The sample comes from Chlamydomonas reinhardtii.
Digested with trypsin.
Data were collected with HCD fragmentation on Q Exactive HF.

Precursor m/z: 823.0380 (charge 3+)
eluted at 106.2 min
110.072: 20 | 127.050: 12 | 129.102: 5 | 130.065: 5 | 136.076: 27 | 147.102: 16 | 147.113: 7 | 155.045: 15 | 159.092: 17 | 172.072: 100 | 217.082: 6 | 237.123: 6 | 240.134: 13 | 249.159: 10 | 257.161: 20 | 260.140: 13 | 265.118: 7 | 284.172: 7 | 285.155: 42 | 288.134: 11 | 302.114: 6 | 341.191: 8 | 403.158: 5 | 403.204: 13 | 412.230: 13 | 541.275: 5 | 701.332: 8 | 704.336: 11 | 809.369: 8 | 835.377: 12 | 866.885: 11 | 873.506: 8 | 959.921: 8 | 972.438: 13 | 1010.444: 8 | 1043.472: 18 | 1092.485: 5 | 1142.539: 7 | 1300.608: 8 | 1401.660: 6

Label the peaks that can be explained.
immonium H (110.072), y1-H2O (129.102), immonium Y (136.076), y1 (147.113), b2-NH3 (155.045), immonium W (159.092), b2 (172.072), DT internal (217.082), YT-CO internal (237.123), a3 (257.161), TW-CO internal (260.140), YT internal (265.118), y2 (284.172), b3 (285.155), TW internal (288.134), WD internal (302.114), y3 (341.191), TWD internal (403.158), y4 (412.230), y5 (541.275), y13 2+ (701.332), y6 (704.336), y15 2+ (809.369), y7 (835.377), y16 2+ (866.885), y17 2+ (959.921), y8 (972.438), y18 2+ (1010.444), y9 (1043.472), y10 (1142.539), y12 (1300.608), y13 (1401.660)

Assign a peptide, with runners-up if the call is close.
GNLYTWDTDTGTVAHMYEAGHK [99%]

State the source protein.
Ion transport domain-containing protein (CHLRE_10g434600v5, A0A2K3DA34), residues 158 to 179.